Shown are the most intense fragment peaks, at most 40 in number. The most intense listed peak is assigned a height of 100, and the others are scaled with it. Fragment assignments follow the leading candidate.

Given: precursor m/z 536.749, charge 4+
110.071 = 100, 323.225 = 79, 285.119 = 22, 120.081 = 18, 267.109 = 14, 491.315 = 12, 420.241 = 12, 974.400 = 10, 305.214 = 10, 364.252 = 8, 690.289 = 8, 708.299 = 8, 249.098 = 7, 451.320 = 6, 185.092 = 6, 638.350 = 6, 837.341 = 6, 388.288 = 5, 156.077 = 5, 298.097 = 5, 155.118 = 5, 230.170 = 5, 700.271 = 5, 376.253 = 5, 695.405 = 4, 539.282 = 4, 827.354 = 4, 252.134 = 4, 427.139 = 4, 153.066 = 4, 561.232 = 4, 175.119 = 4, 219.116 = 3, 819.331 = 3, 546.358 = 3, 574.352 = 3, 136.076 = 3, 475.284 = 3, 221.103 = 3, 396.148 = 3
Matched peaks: [(110.071, "immonium H"), (120.081, "immonium F"), (267.109, "y2-H2O"), (285.119, "y2"), (298.097, "internal C(cam)H"), (305.214, "cleaved tag"), (396.148, "y3-H2O"), (427.139, "internal C(cam)HE"), (491.315, "b2"), (561.232, "y4"), (574.352, "b3-CH4SO"), (638.350, "b3"), (690.289, "y5-H2O"), (708.299, "y5"), (819.331, "y6-H2O"), (837.341, "y6"), (974.400, "y7")]
First choice: (tmtpro)-VSM(ox)VTTAC(cam)HEFFEHE (99%)
Formula: C87[13C]7H139N21[15N]2O30S2 | Monoisotopic mass: 2142.9675 Da | Cleavages seen: 7 of 14 | Measured neutral mass: 2142.967 Da | Residues whose order the peaks leave open: V1-S2, V4-C8, F12-E13, H14-E15

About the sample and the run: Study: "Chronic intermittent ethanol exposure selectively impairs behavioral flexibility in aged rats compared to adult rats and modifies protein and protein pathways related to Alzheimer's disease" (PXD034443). The sample was obtained from Rattus norvegicus. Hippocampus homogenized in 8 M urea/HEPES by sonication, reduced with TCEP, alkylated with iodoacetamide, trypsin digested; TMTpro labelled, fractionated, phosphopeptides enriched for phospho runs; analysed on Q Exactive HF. Conditions of this sample: material: hippocampus; time: aged (70 weeks old at start); tmt mix: ethanol gavage and water gavage rats; fraction: 17. Proteolytic enzyme: trypsin. Instrument: Q Exactive HF.